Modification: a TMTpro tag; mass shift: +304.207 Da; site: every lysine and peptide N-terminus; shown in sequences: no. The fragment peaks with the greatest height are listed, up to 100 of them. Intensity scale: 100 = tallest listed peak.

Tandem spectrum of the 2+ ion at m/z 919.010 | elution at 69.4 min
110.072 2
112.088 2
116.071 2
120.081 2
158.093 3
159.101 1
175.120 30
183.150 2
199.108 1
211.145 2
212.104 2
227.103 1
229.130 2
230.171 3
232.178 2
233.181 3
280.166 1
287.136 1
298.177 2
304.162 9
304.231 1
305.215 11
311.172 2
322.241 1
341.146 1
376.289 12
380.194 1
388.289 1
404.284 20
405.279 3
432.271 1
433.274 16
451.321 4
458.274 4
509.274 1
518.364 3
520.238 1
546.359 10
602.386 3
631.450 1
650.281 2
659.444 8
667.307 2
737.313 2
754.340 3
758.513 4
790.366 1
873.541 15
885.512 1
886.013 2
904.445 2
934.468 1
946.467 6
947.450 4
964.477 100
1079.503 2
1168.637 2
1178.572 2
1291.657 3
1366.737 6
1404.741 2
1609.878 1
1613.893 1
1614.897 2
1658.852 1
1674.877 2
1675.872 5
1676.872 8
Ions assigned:
175.120,y_1 +R
304.162,y_2 +E
520.238,y_4 +SE
667.307,y_5 +F
754.340,y_6 +S
964.477,y_8 +PL
1079.503,y_9 +D
1178.572,y_10 +V
1291.657,y_11 +I
1404.741,y_12 +I
433.274,b_1 +Q
546.359,b_2 +I
659.444,b_3 +I
758.513,b_4 +V
873.541,b_5 +D
158.093,y_1-NH3
287.136,y_2-NH3
650.281,y_5-NH3
737.313,y_6-NH3
946.467,y_8-H2O
947.450,y_8-NH3
405.279,a_1
518.364,a_2
631.450,a_3
183.150,int PL-CO
211.145,int PL
280.166,int PLS-H2O
298.177,int PLS
112.088,immonium R-NH3
120.081,immonium F
305.215,tag ion
Top candidate: QIIVDPLSFSEER (confident, 99%)
Mods: only the fixed ones
Molecular formula: C76[13C]7H134N18[15N]2O26
Calculated monoisotopic mass: 1835.9954 Da
Cleavages seen: 10 of 12
From protein: Catenin alpha-1 (Ctnna1, P26231)
Protein positions: 288-300
Species: Mus musculus
Observed mass: 1836.005 Da

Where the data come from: The biological material was derived from Mus musculus. Sample details: run type: fraction series; material: liver; fraction: 40. The sample was digested using trypsin. How were the spectra acquired? On Orbitrap Exploris 480, using HCD.